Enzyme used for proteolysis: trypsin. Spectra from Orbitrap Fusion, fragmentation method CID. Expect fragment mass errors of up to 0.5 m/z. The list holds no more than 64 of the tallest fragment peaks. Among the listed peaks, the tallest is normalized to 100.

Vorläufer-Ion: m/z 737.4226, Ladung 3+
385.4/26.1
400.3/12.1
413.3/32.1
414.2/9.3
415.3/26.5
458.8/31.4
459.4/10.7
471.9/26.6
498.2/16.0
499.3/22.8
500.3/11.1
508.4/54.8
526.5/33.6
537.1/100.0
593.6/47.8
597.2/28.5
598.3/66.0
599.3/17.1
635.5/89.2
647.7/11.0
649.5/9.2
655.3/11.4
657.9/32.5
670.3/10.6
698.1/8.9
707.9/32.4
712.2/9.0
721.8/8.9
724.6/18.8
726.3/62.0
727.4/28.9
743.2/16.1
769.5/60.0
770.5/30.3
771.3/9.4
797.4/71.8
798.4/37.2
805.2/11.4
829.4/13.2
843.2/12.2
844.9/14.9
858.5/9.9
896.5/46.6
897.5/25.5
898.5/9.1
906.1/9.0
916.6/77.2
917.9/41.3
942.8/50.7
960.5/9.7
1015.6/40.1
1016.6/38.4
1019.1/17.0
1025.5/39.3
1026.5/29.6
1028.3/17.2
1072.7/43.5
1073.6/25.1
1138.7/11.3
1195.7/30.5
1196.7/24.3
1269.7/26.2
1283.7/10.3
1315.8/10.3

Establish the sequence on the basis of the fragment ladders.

The neutral mass is 2209.246 Da for the 3+ precursor at m/z 737.4226.

y series read C-terminus first; origin at water plus a proton (19.018):
y(n) 413.3: +394.3 = an unread stretch
y(n) 526.5: +113.2 = L/I
y(n) 597.2: +70.7 = A
y(n) 726.3: +129.1 = E
y(n) 797.4: +71.1 = A
y(n) 896.5: +99.1 = V
y(n) 1025.5: +129.0 = E
y(n) 1138.7: +113.2 = L/I
y(n) 1195.7: +57.0 = G
The gap from the last y ion to the whole peptide (MH+) is 1014.6, which corresponds to an unread stretch

Beginning at a proton (1.007), read the b ions from the N-terminus:
b2 400.3: +399.3 = tentatively A + V, or G + L/I, after taking off the terminal +229.16, order unknown
b3 499.3: +99.0 = V
b(n) 655.3: +156.0 = tentatively R, or G + V, order unknown
b(n) 769.5: +114.2 = a gap consistent with N, or G + G
b(n) 916.6: +147.1 = F
b(n) 1015.6: +99.0 = V
b(n) 1072.7: +57.1 = G

These singly charged ions give only part of the sequence: [399.3 Da]V[156.0 Da][114.2 Da]FVGLEVAEAL[394.3 Da]. Read L as L or I.

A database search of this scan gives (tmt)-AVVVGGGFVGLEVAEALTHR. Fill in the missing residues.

(tmt)-AV weighs 399.268, for the gap of 399.3.
VG weighs 156.090, for the gap of 156.0.
GG weighs 114.043, for the gap of 114.2.
THR weighs 394.208, for the gap of 394.3.
Its calculated mass is 2209.242 Da, and the precursor gives 2209.246.

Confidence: 99%
Peak assignments:
m/z 400.3: b2
m/z 413.3: y3
m/z 414.2: y3 M+1
m/z 499.3: b3
m/z 526.5: y4
m/z 537.1: b10++
m/z 593.6: b11++
m/z 597.2: y5
m/z 598.3: y11++ or b4
m/z 655.3: b5
m/z 657.9: b12++
m/z 721.8: y13++
m/z 726.3: y6
m/z 727.4: y6 M+1
m/z 743.2: b14++
m/z 769.5: b7
m/z 770.5: b7 M+1
m/z 797.4: y7
m/z 798.4: y7 M+1
m/z 843.2: b16++
m/z 896.5: y8
m/z 897.5: y8 M+1
m/z 906.1: y18++
m/z 916.6: b8
m/z 1015.6: b9
m/z 1025.5: y9
m/z 1026.5: y9 M+1
m/z 1072.7: b10
m/z 1073.6: b10 M+1
m/z 1138.7: y10
m/z 1195.7: y11
m/z 1196.7: y11 M+1